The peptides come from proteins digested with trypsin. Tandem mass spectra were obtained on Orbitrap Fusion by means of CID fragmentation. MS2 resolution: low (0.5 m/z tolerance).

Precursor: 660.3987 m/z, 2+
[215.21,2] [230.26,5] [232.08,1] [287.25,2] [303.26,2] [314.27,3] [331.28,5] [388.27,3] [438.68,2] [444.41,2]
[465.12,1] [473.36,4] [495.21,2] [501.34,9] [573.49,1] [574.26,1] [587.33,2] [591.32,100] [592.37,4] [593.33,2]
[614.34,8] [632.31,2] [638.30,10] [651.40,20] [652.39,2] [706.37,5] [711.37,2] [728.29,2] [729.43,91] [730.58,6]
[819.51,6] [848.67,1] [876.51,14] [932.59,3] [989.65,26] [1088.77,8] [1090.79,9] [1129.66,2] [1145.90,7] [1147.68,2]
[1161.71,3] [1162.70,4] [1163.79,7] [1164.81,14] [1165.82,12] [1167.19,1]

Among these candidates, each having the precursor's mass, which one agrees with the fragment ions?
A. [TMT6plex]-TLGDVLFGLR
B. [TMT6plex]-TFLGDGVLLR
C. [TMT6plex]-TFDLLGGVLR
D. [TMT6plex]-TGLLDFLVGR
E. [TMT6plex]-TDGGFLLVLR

(D)
Matched ions (b and y): 10 for A, 6 for B, 11 for C, 16 for D and 4 for E.

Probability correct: 0.98
Marked peaks: y4 = 444.41, y5 +F = 591.32, y6 +D = 706.37, y7 +L = 819.51, y8 +L = 932.59, b2 +[TMT6plex]-TG = 388.27, b3 +L = 501.34, b4 +L = 614.34, b5 +D = 729.43, b6 +F = 876.51, b8 +LV = 1088.77, b9 +G = 1145.90, y3-17 = 314.27, a1 = 303.26, a3 = 473.36, y9 or b7 = 989.65, precursor-18^2 = 651.40, y5+i = 592.37, b5+i = 730.58